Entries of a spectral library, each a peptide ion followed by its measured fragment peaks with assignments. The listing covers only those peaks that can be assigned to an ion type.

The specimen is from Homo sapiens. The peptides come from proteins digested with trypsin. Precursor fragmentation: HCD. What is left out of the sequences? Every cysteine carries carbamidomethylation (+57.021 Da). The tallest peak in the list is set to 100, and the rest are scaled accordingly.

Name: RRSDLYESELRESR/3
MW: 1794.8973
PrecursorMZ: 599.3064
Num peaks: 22
112.087 1 R-17 immonium
136.075 1 Y immonium
157.108 3 b2^2
175.120 5 y1
258.137 4 b4^2
262.151 17 y2
330.693 12 y5^2
438.731 12 y7^2
515.266 1 b4
547.274 10 y13^3
593.304 40 parent-18^3
593.632 100 parent-17^3
641.325 8 y10^2
690.331 1 y11-17^2
703.363 3 b11^2
742.356 3 y12^2
759.370 4 b12-17^2
767.885 14 b12^2
811.889 2 y13-17^2
820.409 6 y13^2
920.464 1 b7
1136.519 1 b9
Confidence: 0.99

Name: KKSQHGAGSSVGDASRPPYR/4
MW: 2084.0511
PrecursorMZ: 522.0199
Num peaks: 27
101.071 6 Q immonium
110.072 12 H immonium
129.103 78 b2^2
175.119 25 y1
216.099 6 internal SQ
296.664 12 b5-17^2
305.178 6 b5^2
333.689 10 b6^2
423.734 65 y7^2
441.226 6 b9^2
481.252 11 y8^2
484.749 9 b10^2
509.756 40 y9^2
515.251 10 y4-17
517.765 100 parent-17^4
518.015 62 parent-17^4 isotope
532.283 8 y4
538.597 27 y16^3
559.295 11 y10^2
602.806 25 y11^2
610.294 42 y18^3
646.327 23 y12^2
652.987 59 y19^3
674.836 57 y13^2
710.354 43 y14^2
738.864 80 y15^2
807.407 8 y16^2
Confidence: 0.99